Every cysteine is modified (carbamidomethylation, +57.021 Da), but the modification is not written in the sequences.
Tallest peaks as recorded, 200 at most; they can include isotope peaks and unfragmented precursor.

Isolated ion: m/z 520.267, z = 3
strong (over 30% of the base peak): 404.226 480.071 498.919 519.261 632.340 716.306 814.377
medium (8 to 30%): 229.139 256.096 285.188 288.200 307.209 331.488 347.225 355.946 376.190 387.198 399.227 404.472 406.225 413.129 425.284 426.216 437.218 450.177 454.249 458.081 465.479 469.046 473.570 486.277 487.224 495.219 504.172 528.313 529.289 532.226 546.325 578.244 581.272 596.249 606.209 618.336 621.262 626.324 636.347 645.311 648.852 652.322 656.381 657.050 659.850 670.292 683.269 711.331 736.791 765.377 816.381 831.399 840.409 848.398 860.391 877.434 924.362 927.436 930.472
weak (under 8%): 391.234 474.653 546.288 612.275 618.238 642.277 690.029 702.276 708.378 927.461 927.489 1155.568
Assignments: {"404.226": "y4+", "632.340": "y6+ +ID", "814.377": "b7+", "927.461": "b8+ +L", "1155.568": "b10+ +ID", "387.198": "y4-NH3+"}
Peptide call: AEHYDVVLIDTAGR [about even]

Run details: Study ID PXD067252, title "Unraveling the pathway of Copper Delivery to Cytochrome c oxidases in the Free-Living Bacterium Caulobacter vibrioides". The sample under study is from Caulobacter vibrioides NA1000. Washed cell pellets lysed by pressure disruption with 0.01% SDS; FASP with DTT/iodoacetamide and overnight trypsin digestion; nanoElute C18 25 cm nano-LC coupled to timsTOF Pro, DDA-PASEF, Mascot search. Recorded for this sample: strain: NA1000; material: whole cells. Proteins were digested with trypsin. Spectrometer: timsTOF Pro.